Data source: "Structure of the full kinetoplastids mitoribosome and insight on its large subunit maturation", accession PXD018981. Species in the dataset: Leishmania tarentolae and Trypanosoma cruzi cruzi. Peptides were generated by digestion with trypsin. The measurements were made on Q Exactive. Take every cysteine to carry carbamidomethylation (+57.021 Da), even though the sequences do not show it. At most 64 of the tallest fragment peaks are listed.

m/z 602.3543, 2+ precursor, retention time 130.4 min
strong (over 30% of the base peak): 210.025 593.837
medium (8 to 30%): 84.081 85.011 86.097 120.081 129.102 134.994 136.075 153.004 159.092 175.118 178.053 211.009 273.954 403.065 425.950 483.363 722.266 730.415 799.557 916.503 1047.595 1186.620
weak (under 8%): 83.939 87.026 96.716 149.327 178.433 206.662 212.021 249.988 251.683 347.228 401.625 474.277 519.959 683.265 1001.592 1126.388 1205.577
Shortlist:
1) RLFALEWIR, 0.95
Modified residues: none; Elemental formula: C58H90N16O12; Calculated mass: 1202.6924 Da; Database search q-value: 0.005; Stretches of unproven order: L2-E6
Peak annotations: 175.118 [y(1)] | 474.277 [y(3)] | 1047.595 [y(8)] | 730.415 [b(6)] | 916.503 [b(7)] | 593.837 [prec-NH3 2+] | 86.097 [Imm-L/I] | 120.081 [Imm-F] | 159.092 [Imm-W]